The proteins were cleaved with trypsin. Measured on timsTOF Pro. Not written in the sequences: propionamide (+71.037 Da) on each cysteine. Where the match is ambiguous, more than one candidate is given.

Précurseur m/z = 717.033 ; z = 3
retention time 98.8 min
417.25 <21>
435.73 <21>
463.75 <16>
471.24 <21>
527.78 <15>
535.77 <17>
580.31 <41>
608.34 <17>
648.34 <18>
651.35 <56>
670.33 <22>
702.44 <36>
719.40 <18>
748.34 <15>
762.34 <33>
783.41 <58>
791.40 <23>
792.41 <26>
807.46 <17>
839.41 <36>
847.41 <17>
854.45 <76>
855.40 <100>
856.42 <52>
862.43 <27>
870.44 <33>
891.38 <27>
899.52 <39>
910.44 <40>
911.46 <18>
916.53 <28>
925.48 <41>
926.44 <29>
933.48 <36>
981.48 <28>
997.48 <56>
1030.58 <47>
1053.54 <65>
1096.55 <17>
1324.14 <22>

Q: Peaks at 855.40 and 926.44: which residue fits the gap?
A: Measured gap 71.04 versus residue mass 71.04: a match to alanine (A).

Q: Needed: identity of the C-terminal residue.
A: R, that is, arginine.

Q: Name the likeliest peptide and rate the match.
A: LPNLVDMAAQVAAGM[+15.9949]AYIER
Reliability: firm, 99%
Other candidates: none

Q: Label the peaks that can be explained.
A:
- 417.25: y3
- 580.31: y4
- 651.35: y5
- 783.41: b7
- 791.40: y7-64
- 847.41: y16-18(2+)
- 854.45: b8
- 855.40: y7
- 925.48: b9
- 926.44: y8
- 933.48: y9-64
- 997.48: y9
- 1053.54: b10
- 1096.55: y10

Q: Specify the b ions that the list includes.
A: b7, b8, b9 and b10.

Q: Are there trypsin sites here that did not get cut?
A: The peptide contains none.

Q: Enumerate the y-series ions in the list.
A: y3, y4, y5, y7, y8, y9 and y10.